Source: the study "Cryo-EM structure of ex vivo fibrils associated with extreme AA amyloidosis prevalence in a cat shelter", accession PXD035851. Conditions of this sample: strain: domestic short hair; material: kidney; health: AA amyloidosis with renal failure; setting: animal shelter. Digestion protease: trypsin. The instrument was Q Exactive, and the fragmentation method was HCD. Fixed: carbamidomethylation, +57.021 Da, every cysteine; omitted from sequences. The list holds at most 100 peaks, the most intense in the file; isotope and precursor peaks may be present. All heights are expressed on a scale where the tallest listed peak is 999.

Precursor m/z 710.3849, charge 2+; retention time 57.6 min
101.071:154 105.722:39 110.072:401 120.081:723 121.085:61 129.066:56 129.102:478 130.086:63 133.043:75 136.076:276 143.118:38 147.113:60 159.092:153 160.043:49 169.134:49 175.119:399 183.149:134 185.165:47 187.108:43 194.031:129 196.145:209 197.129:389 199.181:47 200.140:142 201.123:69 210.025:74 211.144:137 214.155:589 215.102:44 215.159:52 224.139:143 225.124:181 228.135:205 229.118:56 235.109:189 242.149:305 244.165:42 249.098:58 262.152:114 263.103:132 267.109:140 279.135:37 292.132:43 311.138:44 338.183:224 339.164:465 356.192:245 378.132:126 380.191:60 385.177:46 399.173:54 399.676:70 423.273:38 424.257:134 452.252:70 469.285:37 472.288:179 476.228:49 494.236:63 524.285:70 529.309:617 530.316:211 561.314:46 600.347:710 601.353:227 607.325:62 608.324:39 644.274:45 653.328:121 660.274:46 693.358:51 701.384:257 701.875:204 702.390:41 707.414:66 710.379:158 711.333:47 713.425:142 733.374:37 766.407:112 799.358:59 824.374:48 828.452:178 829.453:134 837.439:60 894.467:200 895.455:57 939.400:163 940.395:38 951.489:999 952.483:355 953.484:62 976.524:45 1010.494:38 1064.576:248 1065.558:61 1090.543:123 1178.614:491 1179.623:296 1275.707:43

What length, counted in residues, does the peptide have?
Number of residues: 13.

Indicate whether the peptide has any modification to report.
None to report.

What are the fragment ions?
175.119 y_1 +R, 262.152 y_2 +S, 524.285 y_4 +YV, 653.328 y_5 +E, 766.407 y_6 +L, 837.439 y_7 +A, 894.467 y_8 +G, 951.489 y_9 +G, 1064.576 y_10 +I, 1178.614 y_11 +N, 242.149 b_2 +QI, 356.192 b_3 +N, 469.285 b_4 +I, 224.139 b_2-H2O, 225.124 b_2-NH3, 338.183 b_3-H2O, 339.164 b_3-NH3, 452.252 b_4-NH3, 101.071 a_1, 214.155 a_2, 701.384 prec-H2O²⁺, 701.875 prec-NH3²⁺, 710.379 prec²⁺, 129.066 int. GA, 187.108 int. VS, 200.140 int. IN-CO, 228.135 int. IN, 136.076 imm(Y), 215.159 a_2 M+1, 1179.623 y_11 M+1

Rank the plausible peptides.
  QINIGGALEYVSR - 0.99

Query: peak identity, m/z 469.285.
The m/z 469.285 peak is b_4, meaning the first 4 residues (QINI), charge 1+.

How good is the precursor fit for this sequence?
We calculate m/z 710.3832, so the error is +2.4 ppm.

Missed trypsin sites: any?
No.

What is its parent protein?
Collagen type VI alpha 3 chain (COL6A3, A0ABI7X184), residues 1103 to 1115.